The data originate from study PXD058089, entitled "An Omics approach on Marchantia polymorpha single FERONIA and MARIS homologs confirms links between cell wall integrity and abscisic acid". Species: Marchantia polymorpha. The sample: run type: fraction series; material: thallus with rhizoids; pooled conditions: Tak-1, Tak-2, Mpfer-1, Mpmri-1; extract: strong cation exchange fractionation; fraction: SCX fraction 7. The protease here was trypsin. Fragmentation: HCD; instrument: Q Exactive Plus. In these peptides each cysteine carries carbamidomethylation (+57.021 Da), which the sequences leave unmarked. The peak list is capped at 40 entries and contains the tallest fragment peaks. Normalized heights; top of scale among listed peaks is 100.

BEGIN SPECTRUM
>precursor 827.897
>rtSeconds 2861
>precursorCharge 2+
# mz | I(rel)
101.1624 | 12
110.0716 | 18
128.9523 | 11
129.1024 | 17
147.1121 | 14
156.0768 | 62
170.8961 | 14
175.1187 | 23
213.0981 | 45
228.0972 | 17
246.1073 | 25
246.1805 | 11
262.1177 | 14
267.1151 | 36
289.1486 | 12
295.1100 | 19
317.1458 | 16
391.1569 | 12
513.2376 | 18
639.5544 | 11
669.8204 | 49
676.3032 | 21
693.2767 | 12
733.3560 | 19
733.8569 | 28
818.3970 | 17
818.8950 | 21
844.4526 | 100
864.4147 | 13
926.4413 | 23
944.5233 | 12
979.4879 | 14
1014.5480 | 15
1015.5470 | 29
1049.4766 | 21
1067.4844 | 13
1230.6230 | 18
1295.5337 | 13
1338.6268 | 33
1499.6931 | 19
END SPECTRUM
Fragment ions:
156.0768,y1
213.0981,y2
513.2376,y5
676.3032,y6
926.4413,y8
1338.6268,y12
669.8204,y12 2+
733.8569,y14 2+
246.1073,b3
317.1458,b4
979.4879,b10
1499.6931,b15
228.0972,b3-H2O
289.1486,a4
818.8950,p-H2O 2+
110.0716,H immonium
Call: TSGAPSEVHIYSNVGH
Confidence: 0.99
Theoretical neutral mass: 1653.7747 Da | Bonds covered: 8 of 15 | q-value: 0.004 | Neutral mass: 1653.779 Da | Order taken from the database: T1-S2, P5-V8, H9-I10, S12-V14